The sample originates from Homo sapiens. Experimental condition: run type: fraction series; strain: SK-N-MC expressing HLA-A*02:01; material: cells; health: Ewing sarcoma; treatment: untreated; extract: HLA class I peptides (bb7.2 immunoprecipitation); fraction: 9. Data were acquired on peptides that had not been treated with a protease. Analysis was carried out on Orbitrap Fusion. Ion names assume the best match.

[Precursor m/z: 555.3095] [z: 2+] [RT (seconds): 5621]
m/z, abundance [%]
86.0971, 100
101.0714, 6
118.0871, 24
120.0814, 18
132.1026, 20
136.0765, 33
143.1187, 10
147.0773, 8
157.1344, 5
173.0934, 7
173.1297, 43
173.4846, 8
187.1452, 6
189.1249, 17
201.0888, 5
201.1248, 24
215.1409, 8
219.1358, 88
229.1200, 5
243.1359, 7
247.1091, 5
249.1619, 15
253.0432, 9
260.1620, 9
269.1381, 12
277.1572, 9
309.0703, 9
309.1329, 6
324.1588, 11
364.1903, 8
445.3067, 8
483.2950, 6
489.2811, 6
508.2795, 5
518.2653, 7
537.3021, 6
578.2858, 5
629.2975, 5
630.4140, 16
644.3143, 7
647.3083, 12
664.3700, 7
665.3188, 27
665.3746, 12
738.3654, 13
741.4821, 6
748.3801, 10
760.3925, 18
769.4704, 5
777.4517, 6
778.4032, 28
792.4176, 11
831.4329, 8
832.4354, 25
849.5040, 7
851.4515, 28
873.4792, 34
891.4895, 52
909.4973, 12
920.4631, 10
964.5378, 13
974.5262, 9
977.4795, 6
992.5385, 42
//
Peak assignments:
86.0971  imm L/I
118.0871  y1
136.0765  imm Y
173.0934  internal TA
173.1297  a2
187.1452  internal IT-CO
201.0888  internal AE
201.1248  b2
215.1409  internal IT
219.1358  y2
243.1359  internal EL
249.1619  internal LY-CO
277.1572  internal LY
364.1903  b3
445.3067  y4
518.2653  b5-H2O
647.3083  b6-H2O
665.3188  b6
760.3925  b7-H2O
778.4032  b7
873.4792  b8-H2O
891.4895  b8
909.4973  y8
964.5378  a9
974.5262  b9-H2O
992.5385  b9
Top candidate: SLYTAELITV (confidence 99%)
Modifications: none | Formula: C51H84N10O17 | Monoisotopic mass: 1108.6016 Da | Error: +2.6 ppm | Bond coverage: 6 of 9 | Neutral mass: 1108.604 Da